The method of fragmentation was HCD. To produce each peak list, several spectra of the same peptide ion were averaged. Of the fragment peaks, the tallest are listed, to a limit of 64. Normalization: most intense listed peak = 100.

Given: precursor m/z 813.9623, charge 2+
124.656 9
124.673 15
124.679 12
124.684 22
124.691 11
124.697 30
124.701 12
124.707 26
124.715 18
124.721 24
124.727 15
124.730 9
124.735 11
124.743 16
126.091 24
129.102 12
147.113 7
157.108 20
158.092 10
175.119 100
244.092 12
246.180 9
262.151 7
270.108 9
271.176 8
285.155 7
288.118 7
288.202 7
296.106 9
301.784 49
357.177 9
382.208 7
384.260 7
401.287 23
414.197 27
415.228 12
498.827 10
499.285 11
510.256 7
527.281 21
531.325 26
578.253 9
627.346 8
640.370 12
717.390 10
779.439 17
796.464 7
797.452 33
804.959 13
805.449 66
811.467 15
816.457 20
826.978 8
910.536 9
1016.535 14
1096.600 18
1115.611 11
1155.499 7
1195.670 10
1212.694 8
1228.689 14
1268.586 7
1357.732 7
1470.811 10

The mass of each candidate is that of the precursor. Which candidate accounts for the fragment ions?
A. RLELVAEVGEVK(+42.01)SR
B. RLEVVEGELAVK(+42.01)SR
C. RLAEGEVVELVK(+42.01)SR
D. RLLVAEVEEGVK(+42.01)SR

Final answer: A, RLELVAEVGEVK(+42.01)SR. For the b and y ions, the match counts are 14 for A, 8 for B, 8 for C and 9 for D.

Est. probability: 99%
Peak labels: 126.091 is imm. K(ac)-NH3, 157.108 is y(1)-H2O, 158.092 is y(1)-NH3, 175.119 is y(1), 262.151 is y(2), 357.177 is int. AEVG, 382.208 is b(3)-NH3, 415.228 is y(3)-NH3, 531.325 is y(4), 717.390 is y(6), 804.959 is precursor-H2O(2+), 805.449 is precursor-NH3(2+), 811.467 is b(7), 816.457 is y(7), 910.536 is b(8), 1016.535 is y(9), 1096.600 is b(10), 1115.611 is y(10), 1195.670 is b(11), 1228.689 is y(11), 1357.732 is y(12), 1470.811 is y(13)